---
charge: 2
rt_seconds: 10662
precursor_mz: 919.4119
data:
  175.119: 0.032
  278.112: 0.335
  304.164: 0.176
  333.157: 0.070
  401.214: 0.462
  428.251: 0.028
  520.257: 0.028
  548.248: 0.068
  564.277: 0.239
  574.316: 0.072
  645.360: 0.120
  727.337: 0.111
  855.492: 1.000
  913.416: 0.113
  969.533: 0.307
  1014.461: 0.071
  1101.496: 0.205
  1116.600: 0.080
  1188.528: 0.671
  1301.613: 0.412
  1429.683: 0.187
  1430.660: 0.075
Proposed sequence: GYGMQLSSTWYYPER, confident
Chemical formula: C84H116N20O25S
Intensity explained: 62%
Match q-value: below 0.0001
Order taken from the database: G1-G3
Assigned peaks: 175.119 [y1]; 278.112 [b3]; 304.164 [y2]; 401.214 [y3]; 564.277 [y4]; 727.337 [y5]; 913.416 [y6]; 1014.461 [y7]; 1101.496 [y8]; 1188.528 [y9]; 1301.613 [y10]; 1429.683 [y11]

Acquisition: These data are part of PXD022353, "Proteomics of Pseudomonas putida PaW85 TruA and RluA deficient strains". Sample from Pseudomonas putida KT2440. The digesting enzyme was trypsin. The mass spectrometer used for acquisition was LTQ Orbitrap XL.